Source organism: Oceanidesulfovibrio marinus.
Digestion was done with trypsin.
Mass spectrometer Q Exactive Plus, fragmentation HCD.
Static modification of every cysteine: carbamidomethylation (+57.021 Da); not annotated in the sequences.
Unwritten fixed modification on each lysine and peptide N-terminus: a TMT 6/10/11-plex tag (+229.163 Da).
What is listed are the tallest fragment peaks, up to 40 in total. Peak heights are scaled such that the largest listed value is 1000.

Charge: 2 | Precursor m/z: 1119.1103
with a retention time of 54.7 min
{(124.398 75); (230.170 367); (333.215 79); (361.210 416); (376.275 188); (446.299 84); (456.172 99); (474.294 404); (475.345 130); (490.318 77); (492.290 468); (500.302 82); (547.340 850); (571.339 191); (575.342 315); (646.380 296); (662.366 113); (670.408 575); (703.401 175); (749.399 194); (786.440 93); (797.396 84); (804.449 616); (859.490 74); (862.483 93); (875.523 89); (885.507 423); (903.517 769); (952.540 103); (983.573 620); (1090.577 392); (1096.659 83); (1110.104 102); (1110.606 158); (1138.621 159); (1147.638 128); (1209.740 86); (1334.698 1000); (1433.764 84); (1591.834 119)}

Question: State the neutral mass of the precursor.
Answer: By the relation M = (m/z − 1.00728) × 2, M is 2236.206 Da.

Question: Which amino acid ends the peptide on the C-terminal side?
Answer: The residue is lysine (K).

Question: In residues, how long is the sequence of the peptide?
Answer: 18 amino acid residues.

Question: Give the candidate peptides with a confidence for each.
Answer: MITAGTVPFPMLSDGGGK 0.99

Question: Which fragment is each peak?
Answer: y1 = 376.275; y3 = 490.318; y4 = 547.340; y5 = 662.366; y6 = 749.399; y7 = 862.483; y9 = 1090.577; y11 = 1334.698; y12 = 1433.764; y14 = 1591.834; b1 = 361.210; b2 = 474.294; b3 = 575.342; b4 = 646.380; b5 = 703.401; b6 = 804.449; b7 = 903.517; b9 = 1147.638; b6-H2O = 786.440; b7-H2O = 885.507; a1 = 333.215; a2 = 446.299; a7 = 875.523; p-H2O^2 = 1110.104; whole tag = 230.170; p-H2O^2 iso1 = 1110.606

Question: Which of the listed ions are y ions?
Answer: y1, y3, y4, y5, y6, y7, y9, y11, y12 and y14.

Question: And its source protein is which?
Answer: Alkyl hydroperoxide reductase C (DQK91_16965, A0A6P1ZCI2), residues 128 to 145.

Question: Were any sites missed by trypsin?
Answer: No missed cleavages.